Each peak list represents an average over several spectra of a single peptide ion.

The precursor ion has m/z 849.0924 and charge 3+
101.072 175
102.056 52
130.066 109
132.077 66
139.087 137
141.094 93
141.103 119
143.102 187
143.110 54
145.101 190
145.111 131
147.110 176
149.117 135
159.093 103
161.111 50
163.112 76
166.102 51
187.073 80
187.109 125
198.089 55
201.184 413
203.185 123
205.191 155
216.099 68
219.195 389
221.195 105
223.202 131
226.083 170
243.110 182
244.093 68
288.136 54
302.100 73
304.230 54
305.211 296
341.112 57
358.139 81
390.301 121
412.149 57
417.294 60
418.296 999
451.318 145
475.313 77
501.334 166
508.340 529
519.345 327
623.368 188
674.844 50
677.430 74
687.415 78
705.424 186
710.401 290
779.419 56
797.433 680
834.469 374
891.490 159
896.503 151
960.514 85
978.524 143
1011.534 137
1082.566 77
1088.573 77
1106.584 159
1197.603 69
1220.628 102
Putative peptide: (itraq8)-ITWEGSQNQDADVSSDGK(itraq8) - 99%
Mods: an iTRAQ 8-plex tag on the N-terminus and an iTRAQ 8-plex tag on K18 | Theoretical neutral mass: 2544.2553 Da | Matched intensity: 67% | Bond coverage: 17 of 17 | Source protein: Tol-Pal system protein TolB (tolB, P0A855) | Protein's organism: Escherichia coli | Order not fixed by the main ion series: none
Fragment matches:
101.072 175 Q immonium
102.056 52 E immonium
130.066 109 n/a
132.077 66 n/a
139.087 137 n/a
141.094 93 n/a
141.103 119 n/a
143.102 187 n/a
143.110 54 n/a
145.101 190 n/a
145.111 131 n/a
147.110 176 n/a
149.117 135 n/a
159.093 103 W immonium
161.111 50 n/a
163.112 76 n/a
166.102 51 n/a
187.073 80 int. EG
187.109 125 int. VS
198.089 55 int. SQ-H2O
201.184 413 n/a
203.185 123 n/a
205.191 155 n/a
216.099 68 int. SQ
219.195 389 n/a
221.195 105 n/a
223.202 131 n/a
226.083 170 n/a
243.110 182 int. QN
244.093 68 int. QD
288.136 54 int. TW
302.100 73 int. DAD
304.230 54 n/a
305.211 296 cleaved tag
341.112 57 n/a
358.139 81 int. NQD
390.301 121 a_1
412.149 57 n/a
417.294 60 n/a
418.296 999 b_1
451.318 145 y_1
475.313 77 n/a
501.334 166 b_2-H2O
508.340 529 y_2
519.345 327 b_2
623.368 188 y_3
674.844 50 n/a
677.430 74 a_3
687.415 78 b_3-H2O
705.424 186 b_3
710.401 290 y_4
779.419 56 y_5-H2O
797.433 680 y_5
834.469 374 b_4
891.490 159 b_5
896.503 151 y_6
960.514 85 b_6-H2O
978.524 143 b_6
1011.534 137 y_7
1082.566 77 y_8
1088.573 77 b_7-H2O
1106.584 159 b_7
1197.603 69 y_9
1220.628 102 b_8

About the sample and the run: Origin (species): Escherichia coli. The experiment used HCD for fragmentation.